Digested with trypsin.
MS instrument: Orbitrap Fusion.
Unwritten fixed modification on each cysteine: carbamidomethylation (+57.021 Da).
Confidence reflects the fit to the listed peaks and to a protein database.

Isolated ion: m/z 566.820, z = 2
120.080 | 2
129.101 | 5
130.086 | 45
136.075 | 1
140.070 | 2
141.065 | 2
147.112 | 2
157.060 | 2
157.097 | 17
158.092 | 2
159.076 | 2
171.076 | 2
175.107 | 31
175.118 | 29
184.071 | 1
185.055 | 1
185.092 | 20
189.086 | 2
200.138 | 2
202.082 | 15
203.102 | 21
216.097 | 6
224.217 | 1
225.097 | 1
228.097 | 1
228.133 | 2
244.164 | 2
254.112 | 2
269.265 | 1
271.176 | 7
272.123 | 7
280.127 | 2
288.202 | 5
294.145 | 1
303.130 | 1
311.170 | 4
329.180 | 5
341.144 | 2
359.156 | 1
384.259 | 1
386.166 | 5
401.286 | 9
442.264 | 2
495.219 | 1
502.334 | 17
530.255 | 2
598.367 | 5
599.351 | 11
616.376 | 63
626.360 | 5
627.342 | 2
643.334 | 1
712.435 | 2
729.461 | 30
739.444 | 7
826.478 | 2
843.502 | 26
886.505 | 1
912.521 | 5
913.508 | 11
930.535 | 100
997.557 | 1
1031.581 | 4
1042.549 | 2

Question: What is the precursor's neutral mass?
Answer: 1131.625 Da, calculated as (m/z − 1.00728) × 2.

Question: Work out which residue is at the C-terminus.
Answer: R = arginine.

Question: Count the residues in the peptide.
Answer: Residues: 10.

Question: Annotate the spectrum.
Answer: 175.12 (y1 +R) | 288.20 (y2 +I) | 401.29 (y3 +L) | 502.33 (y4 +T) | 616.38 (y5 +N) | 729.46 (y6 +I) | 843.50 (y7 +N) | 930.54 (y8 +S) | 1031.58 (y9 +T) | 203.10 (b2 +TT) | 158.09 (y1-NH3) | 271.18 (y2-NH3) | 384.26 (y3-NH3) | 598.37 (y5-H2O) | 599.35 (y5-NH3) | 712.44 (y6-NH3) | 826.48 (y7-NH3) | 912.52 (y8-H2O) | 913.51 (y8-NH3) | 185.09 (b2-H2O) | 272.12 (b3-H2O) | 386.17 (b4-H2O) | 175.11 (a2) | 171.08 (internal TS-H2O) | 184.07 (internal SN-H2O) | 189.09 (internal TS) | 200.14 (internal NI-CO) | 202.08 (internal SN) | 216.10 (internal NT) | 228.13 (internal NI) | 303.13 (internal TSN) | 311.17 (internal INT-H2O) | 329.18 (internal INT) | 442.26 (internal INTL)

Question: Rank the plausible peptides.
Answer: TTSNINTLIR (very strong)